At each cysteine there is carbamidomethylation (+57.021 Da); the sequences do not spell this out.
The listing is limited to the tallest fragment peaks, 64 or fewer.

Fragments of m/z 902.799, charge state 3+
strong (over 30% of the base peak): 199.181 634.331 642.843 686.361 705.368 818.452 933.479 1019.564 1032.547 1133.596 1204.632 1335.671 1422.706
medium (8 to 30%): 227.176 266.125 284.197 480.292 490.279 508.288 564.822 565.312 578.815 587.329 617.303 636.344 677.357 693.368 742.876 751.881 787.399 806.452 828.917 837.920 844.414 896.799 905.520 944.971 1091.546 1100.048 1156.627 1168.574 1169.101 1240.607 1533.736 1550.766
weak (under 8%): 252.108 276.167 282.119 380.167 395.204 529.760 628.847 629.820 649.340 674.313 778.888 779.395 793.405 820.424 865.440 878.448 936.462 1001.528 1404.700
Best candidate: ILGSHGAGLVNHQSMATVDIAPNFTR - high, 99%
Chemical formula: C117H188N36O36S
Explained intensity: 93%
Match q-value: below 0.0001
Organism: Leishmania tarentolae
Observed mass: 2705.375 Da
Order taken from the database: P22-F24, T25-R26
Peak labels: a_2 (199.181) | b_2 (227.176) | int(NH) (252.108) | int(HQ) (266.125) | y_2 (276.167) | int(GSH) (282.119) | b_3 (284.197) | int(NHQ) (380.167) | int(LGSH) (395.204) | a_5 (480.292) | b_5-H2O (490.279) | b_5 (508.288) | b_6 (565.312) | b_12²⁺ (578.815) | y_5-NH3 (617.303) | y_5 (634.331) | b_7 (636.344) | b_13²⁺ (642.843) | b_14-H2O²⁺ (677.357) | b_14²⁺ (686.361) | b_8 (693.368) | y_6 (705.368) | b_15-H2O²⁺ (742.876) | b_15²⁺ (751.881) | b_16-NH3²⁺ (778.888) | b_16-NH3²⁺ 13C (779.395) | b_16²⁺ (787.399) | b_9 (806.452) | y_7 (818.452) | b_17-H2O²⁺ (828.917) | b_17²⁺ (837.920) | y_15²⁺ (844.414) | b_18-H2O²⁺ (878.448) | precursor-H2O³⁺ (896.799) | b_10 (905.520) | y_8 (933.479) | b_19-NH3²⁺ (936.462) | b_19²⁺ (944.971) | b_11 (1019.564) | y_9 (1032.547) | y_21-NH3²⁺ (1091.546) | y_21²⁺ (1100.048) | y_10 (1133.596) | b_12 (1156.627) | y_22²⁺ (1168.574) | y_11 (1204.632) | y_24²⁺ (1240.607) | y_12 (1335.671) | y_13-H2O (1404.700) | y_13 (1422.706) | y_14-NH3 (1533.736) | y_14 (1550.766)

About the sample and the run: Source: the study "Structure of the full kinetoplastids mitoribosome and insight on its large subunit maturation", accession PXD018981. The study covers Leishmania tarentolae and Trypanosoma cruzi cruzi. For digestion, trypsin was used. Instrument: Q Exactive, HCD.